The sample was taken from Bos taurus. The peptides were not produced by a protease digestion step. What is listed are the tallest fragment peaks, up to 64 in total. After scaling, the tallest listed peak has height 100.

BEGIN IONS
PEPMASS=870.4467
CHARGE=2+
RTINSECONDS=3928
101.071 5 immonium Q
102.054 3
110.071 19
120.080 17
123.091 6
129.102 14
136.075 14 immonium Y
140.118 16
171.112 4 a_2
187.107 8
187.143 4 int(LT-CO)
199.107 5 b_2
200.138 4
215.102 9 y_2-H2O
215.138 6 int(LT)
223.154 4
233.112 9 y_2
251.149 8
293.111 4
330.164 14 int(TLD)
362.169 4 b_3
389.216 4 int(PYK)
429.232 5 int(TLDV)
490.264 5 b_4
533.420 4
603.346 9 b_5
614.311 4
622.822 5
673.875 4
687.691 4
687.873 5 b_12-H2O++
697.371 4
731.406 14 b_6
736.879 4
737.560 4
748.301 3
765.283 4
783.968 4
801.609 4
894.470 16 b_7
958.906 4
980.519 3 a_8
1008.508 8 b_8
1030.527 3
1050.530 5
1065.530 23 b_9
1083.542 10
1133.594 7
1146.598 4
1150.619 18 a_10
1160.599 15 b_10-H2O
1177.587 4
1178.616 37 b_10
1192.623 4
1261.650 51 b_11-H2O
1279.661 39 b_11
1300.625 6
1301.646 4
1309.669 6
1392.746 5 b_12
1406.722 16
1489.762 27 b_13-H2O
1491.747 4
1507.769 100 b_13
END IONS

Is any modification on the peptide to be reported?
No, none.

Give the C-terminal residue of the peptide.
Aspartate, written D.

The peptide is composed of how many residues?
15 residues long.

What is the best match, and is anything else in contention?
- TPYKIQYNGLTLDVD: almost certain, 99%

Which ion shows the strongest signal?
m/z 1507.769 is assigned as b_13, that is, the first 13 residues (TPYKIQYNGLTLD), charge 1+.

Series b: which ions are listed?
b2, b3, b4, b5, b6, b7, b8, b9, b10, b11, b12 and b13.

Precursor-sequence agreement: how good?
A theoretical m/z of 870.4462 puts the error at +0.6 ppm.